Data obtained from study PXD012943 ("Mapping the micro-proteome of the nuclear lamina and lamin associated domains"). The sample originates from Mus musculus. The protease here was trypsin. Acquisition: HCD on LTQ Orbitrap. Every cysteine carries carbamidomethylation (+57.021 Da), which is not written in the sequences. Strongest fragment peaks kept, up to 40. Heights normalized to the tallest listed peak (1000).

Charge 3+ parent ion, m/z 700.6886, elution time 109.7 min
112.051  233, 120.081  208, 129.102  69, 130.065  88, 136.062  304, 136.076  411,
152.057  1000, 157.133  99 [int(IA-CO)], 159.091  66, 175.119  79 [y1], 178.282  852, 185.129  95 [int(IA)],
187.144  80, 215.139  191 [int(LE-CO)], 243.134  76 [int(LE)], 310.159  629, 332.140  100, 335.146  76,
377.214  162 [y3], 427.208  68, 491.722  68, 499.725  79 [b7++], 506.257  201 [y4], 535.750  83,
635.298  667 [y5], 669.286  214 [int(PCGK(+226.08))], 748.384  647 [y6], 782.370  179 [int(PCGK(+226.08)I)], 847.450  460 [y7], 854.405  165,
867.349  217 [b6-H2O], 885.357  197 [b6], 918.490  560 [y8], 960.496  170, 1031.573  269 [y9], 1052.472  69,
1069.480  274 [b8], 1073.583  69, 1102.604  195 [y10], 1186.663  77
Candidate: ESPCGK(+226.08)IAIAVLEETTR, probability 90%
Modified residues: biotinylation on K6
Mass error: +2.3 ppm
Cleavages seen: 10 of 16
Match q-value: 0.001
Protein: E3 SUMO-protein ligase RanBP2 (Ranbp2, Q9ERU9)
Position in protein: 2298-2314
Organism: Mus musculus
Order taken from the database: E1-K6